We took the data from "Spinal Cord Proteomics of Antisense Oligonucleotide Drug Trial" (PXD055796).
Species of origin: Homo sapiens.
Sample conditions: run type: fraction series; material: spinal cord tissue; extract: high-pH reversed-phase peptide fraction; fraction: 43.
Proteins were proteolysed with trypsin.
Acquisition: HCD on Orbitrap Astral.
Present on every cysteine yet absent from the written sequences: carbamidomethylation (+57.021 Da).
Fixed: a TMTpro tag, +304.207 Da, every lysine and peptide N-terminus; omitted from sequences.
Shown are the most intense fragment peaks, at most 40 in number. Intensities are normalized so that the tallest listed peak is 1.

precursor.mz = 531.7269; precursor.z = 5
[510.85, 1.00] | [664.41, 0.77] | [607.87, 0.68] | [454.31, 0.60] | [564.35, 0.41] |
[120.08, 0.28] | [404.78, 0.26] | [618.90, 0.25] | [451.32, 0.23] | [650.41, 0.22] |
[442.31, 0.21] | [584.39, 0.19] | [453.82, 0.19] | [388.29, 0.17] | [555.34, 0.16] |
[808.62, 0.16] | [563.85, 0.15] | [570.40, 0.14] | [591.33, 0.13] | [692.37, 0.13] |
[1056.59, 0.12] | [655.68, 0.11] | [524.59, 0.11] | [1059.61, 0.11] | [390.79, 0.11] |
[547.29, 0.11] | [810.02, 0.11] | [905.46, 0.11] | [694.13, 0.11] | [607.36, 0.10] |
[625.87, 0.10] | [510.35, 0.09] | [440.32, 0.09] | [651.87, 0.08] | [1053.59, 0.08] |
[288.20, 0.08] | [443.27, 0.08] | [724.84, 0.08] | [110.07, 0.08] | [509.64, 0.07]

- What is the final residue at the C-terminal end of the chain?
  Lysine, written K.

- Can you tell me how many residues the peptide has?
  A total of 12 residues.

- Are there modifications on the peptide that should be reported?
  Negative.

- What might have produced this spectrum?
  KAVLFCLSEDKK
Match confidence: 0.99
Next best: none in contention

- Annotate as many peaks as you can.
  immonium F (120.08); b2^2 (404.78); y2^2 (442.31); y6^3 (443.27); y1 (451.32); b3^2 (454.31); b4^2 (510.85); y4-18^2 (555.34); y4^2 (564.35); b5^2 (584.39); y5^2 (607.87); b6^2 (664.41)

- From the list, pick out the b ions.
  b2, b3, b4, b5 and b6.